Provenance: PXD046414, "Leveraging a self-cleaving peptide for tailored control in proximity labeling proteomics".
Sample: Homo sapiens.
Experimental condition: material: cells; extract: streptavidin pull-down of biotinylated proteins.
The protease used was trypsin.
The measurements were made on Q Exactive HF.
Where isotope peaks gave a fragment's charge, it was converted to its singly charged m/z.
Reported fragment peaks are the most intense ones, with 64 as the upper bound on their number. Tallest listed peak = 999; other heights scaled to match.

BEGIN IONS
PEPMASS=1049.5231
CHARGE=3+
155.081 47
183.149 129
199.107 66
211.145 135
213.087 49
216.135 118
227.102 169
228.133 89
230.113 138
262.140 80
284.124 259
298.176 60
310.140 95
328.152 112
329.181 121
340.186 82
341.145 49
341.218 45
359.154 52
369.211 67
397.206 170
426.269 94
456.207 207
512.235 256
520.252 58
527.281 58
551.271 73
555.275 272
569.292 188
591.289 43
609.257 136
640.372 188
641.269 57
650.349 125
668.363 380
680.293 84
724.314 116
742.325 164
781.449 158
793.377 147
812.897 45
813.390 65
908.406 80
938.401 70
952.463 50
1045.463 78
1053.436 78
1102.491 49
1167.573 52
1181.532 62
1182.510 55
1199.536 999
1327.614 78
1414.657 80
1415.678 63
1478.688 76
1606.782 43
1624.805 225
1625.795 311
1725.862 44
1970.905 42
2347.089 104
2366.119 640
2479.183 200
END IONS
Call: LPETQVLPGEIDETPLSKPGHDLASMEDK (0.99)
Formula: C136H220N34O49S | Theoretical neutral mass: 3145.5489 Da | Share of listed intensity explained: 86% | Backbone bonds with an ion: 17 of 28 | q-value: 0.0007 | Taxon: Homo sapiens | Observed mass: 3145.547 Da
Peak annotations: 262.140 y2 +DK, 609.257 y5 +SME, 680.293 y6 +A, 793.377 y7 +L, 908.406 y8 +D, 1045.463 y9 +H, 1102.491 y10 +G, 1199.536 y11 +P, 1327.614 y12 +K, 1414.657 y13 +S, 1624.805 y15 +PL, 812.897 y15++, 1725.862 y16 +T, 2366.119 y22, 2479.183 y23 +L, 211.145 b2 +LP, 340.186 b3 +E, 569.292 b5 +TQ, 668.363 b6 +V, 781.449 b7 +L, 1181.532 y11-H2O, 1182.510 y11-NH3, 1606.782 y15-H2O, 650.349 b6-H2O, 183.149 a2, 640.372 a6, 155.081 PG internal, 199.107 TP internal, 216.135 SK internal, 227.102 PE internal, 228.133 QV internal, 230.113 TQ internal, 284.124 PGE internal, 298.176 PLS internal, 310.140 PET-H2O internal, 328.152 PET internal, 329.181 TQV internal, 341.145 ETQ-H2O internal, 341.218 QVL internal, 359.154 ETQ internal, 397.206 LPGE internal, 426.269 PLSK internal, 456.207 PETQ internal, 512.235 PGEID internal, 520.252 PGHDL internal, 555.275 PETQV internal, 591.289 PGHDLA internal, 1625.795 y15 M+1